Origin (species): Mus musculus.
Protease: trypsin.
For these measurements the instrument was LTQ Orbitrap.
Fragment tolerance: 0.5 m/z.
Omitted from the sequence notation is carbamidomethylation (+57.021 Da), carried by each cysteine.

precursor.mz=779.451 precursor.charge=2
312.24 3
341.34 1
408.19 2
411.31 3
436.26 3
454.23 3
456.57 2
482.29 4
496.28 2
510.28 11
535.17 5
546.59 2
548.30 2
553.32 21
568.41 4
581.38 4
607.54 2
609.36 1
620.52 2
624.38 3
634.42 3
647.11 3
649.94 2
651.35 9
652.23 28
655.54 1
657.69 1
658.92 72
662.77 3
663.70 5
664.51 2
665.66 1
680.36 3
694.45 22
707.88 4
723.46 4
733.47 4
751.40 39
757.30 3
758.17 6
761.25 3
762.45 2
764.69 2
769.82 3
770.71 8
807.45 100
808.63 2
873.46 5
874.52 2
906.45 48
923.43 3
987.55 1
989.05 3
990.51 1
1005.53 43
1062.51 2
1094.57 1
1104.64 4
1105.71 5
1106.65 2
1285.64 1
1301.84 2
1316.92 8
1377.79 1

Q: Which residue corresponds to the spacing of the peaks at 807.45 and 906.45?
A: For a gap of 99.00, the match is valine (V), with residue mass 99.07.

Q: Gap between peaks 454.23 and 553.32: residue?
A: With a residue mass of 99.07, valine (V) matches the gap of 99.09.

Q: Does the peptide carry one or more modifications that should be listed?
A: Yes. Modification entry: a heavy SILAC label on R15.

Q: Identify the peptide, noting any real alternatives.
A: VAAPDVVVPTLDTVR(+6) (prob. 99%)

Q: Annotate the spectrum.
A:
496.28,y4
609.36,y5
807.45,y7
906.45,y8
1005.53,y9
1104.64,y10
1316.92,y12
658.92,y12 2+
694.45,y13 2+
454.23,b5
553.32,b6
652.23,b7
751.40,b8
436.26,b5-H2O
535.17,b6-H2O
634.42,b7-H2O
733.47,b8-H2O
624.38,a7
723.46,a8
770.71,precursor-H2O 2+
808.63,y7 M+1

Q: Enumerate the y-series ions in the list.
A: y4, y5, y7, y8, y9, y10, y12 and y13.

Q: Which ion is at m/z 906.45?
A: For m/z 906.45, the assignment is y8: the last 8 residues (VPTLDTVR), charge 1+.

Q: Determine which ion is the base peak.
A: The annotation at m/z 807.45 is y7, which stands for the last 7 residues (PTLDTVR), charge 1+.

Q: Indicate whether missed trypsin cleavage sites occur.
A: No.